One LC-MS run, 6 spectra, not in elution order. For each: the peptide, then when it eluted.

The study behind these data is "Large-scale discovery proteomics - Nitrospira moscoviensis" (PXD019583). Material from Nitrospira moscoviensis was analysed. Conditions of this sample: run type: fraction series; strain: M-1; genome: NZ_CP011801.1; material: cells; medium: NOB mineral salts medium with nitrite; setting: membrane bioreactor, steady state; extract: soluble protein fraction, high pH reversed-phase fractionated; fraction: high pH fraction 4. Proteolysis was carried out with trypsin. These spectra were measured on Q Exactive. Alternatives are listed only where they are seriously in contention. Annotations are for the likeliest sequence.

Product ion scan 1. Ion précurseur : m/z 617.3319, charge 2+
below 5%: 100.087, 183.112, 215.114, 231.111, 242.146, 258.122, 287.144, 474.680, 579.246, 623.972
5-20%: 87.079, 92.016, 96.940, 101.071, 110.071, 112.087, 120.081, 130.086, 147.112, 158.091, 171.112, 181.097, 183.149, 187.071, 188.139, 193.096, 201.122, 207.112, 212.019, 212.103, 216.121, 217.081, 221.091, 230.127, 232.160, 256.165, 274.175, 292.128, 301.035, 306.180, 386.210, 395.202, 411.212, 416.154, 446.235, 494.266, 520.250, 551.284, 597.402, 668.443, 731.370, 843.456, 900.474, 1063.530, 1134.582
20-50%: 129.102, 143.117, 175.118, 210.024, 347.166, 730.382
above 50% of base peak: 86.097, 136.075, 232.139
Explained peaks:
m/z 136.075: imm(Y)
m/z 86.097: imm(L/I)
m/z 232.139: y2
m/z 143.117: a2
m/z 175.118: y1
m/z 347.166: y3
m/z 730.382: y7
m/z 171.112: b2
m/z 900.474: y9
m/z 292.128: internal AYG
m/z 112.087: imm(R-NH3)
m/z 221.091: internal YG
m/z 446.235: y4
m/z 193.096: internal YG-CO
m/z 843.456: y8
m/z 158.091: y1-NH3
m/z 1134.582: y11
m/z 306.180: a3
m/z 215.114: y2-NH3
Best match: VAYGINGLVN(deam)GR
Reliability: 99%
RT: 55.3 min

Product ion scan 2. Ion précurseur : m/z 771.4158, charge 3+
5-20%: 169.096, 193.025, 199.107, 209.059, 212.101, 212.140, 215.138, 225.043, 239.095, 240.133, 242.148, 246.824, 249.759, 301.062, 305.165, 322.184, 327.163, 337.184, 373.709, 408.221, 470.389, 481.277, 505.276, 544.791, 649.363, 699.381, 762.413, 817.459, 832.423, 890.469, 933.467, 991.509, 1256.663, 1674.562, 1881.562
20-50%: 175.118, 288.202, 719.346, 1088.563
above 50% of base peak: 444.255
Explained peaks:
m/z 288.202: y2
m/z 1088.563: y10
m/z 175.118: y1
m/z 240.133: b3
m/z 649.363: b7
m/z 169.096: b2
m/z 762.413: y6
m/z 1256.663: y12
m/z 817.459: b9
m/z 481.277: b5
m/z 337.184: internal PAPA
m/z 408.221: y7-H2O++
m/z 544.791: y10++
m/z 890.469: y8
m/z 991.509: y9
m/z 327.163: internal APTG
m/z 832.423: y17++
m/z 199.107: internal PT
m/z 212.140: a3
m/z 505.276: internal PAPAPA
m/z 242.148: internal IQ
Best match: PAAIQPAPAPAAPAPTGAPVYDLR
Reliability: 99%
RT: 66.5 min

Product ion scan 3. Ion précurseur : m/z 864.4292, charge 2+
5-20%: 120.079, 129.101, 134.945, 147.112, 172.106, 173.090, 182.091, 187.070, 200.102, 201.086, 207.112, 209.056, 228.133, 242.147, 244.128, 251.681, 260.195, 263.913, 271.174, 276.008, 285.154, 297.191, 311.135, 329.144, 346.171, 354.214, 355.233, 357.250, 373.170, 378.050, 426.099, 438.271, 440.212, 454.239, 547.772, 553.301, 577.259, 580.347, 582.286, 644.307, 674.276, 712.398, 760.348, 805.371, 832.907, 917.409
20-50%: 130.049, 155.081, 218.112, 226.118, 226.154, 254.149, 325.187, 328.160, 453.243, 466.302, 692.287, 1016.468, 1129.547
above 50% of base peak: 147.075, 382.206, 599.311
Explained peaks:
m/z 599.311: y6
m/z 147.075: y1
m/z 382.206: internal PGVQ
m/z 155.081: internal PG
m/z 218.112: y2
m/z 453.243: internal PGVQA
m/z 254.149: internal PGV
m/z 325.187: internal PGAV
m/z 692.287: b6
m/z 1129.547: b11
m/z 1016.468: b10
m/z 226.118: b2-H2O
m/z 130.049: y1-NH3
m/z 328.160: y3-H2O
m/z 346.171: y3
m/z 228.133: internal VQ
m/z 577.259: b5
m/z 438.271: internal PGAVI
m/z 201.086: y2-NH3
m/z 712.398: y7
m/z 285.154: internal GVQ
m/z 674.276: b6-H2O
m/z 329.144: y3-NH3
m/z 582.286: y6-NH3
m/z 200.102: y2-H2O
m/z 244.128: b2
m/z 187.070: internal EG
m/z 120.079: imm(F)
m/z 373.170: b3
Best match: DKEGFDPGAVIPGVQAQ
Reliability: 99%
RT: 74.5 min

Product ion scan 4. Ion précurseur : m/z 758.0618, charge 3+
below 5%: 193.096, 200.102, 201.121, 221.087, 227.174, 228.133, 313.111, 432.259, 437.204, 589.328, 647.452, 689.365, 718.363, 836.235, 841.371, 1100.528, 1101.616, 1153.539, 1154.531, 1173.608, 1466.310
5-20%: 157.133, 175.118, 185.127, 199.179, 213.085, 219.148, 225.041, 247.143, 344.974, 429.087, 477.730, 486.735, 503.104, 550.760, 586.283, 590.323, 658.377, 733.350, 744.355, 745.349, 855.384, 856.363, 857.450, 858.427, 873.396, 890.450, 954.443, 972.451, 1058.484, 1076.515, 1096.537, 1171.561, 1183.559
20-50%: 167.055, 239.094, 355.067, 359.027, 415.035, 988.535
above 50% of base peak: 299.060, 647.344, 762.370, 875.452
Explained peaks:
m/z 762.370: y8
m/z 875.452: y9
m/z 647.344: y7
m/z 988.535: y10
m/z 590.323: y6
m/z 175.118: y1
m/z 1171.561: b12
m/z 185.127: b2
m/z 199.179: internal II-CO
m/z 873.396: b9
m/z 157.133: a2
m/z 745.349: y8-NH3
m/z 857.450: y9-H2O
m/z 855.384: b9-H2O
m/z 744.355: y8-H2O
m/z 954.443: b10-H2O
m/z 972.451: b10
m/z 856.363: b9-NH3
m/z 858.427: y9-NH3
m/z 200.102: internal QA
m/z 227.174: internal II
m/z 201.121: internal TV
m/z 1101.616: y11
m/z 1100.528: b11
m/z 1154.531: b12-NH3
m/z 228.133: internal VQ
m/z 432.259: y4
m/z 1153.539: b12-H2O
Best match: IAEGTANDTVQAIIIN(deam)GGTGISR
Reliability: 99%
RT: 72.9 min

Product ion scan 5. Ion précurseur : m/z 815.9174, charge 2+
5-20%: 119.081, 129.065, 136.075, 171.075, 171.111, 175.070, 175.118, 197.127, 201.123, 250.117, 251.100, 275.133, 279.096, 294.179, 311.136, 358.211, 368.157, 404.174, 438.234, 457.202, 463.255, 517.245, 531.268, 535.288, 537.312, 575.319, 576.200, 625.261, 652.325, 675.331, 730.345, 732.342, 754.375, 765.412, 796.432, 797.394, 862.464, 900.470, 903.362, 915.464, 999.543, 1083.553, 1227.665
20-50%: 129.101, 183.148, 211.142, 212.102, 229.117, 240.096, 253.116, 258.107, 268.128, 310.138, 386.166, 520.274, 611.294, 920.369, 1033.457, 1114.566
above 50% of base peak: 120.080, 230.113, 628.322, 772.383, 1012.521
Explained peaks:
m/z 772.383: y7
m/z 120.080: imm(F)
m/z 310.138: internal PPD
m/z 253.116: y2
m/z 258.107: b3-H2O
m/z 1114.566: y10
m/z 386.166: b4-H2O
m/z 520.274: internal PPDPL
m/z 175.070: b2
m/z 1227.665: y11
m/z 900.470: y8
m/z 438.234: internal KPPD
m/z 404.174: b4
m/z 999.543: y9
m/z 675.331: y6
m/z 463.255: y4
m/z 754.375: y7-H2O
m/z 358.211: internal PLF
Best match: SSTQLDVKPPDPLFS
Reliability: 99%
RT: 72.3 min

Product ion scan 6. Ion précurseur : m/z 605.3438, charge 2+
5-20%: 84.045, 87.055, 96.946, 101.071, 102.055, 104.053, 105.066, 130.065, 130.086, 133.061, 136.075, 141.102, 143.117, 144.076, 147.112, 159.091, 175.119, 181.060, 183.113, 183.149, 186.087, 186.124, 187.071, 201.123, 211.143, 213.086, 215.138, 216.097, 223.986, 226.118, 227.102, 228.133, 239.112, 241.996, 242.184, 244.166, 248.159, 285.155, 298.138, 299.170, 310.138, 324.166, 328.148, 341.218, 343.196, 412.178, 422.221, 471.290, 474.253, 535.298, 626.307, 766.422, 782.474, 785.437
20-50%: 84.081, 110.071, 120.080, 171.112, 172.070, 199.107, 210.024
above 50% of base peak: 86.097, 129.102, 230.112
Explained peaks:
m/z 230.112: y2
m/z 86.097: imm(L/I)
m/z 84.081: imm(K-NH3)
m/z 171.112: a2
m/z 199.107: b2
m/z 102.055: imm(E)
m/z 84.045: imm(E-H2O)
m/z 213.086: y2-NH3
m/z 412.178: internal PEAN
m/z 328.148: b3
m/z 299.170: internal ANI
m/z 343.196: y3
m/z 298.138: internal PEA
m/z 471.290: y4
m/z 626.307: b6
m/z 341.218: internal NII
m/z 133.061: y1
m/z 310.138: b3-H2O
m/z 87.055: imm(N)
Best match: TPEANIIKLPN
Reliability: 99%
RT: 53.0 min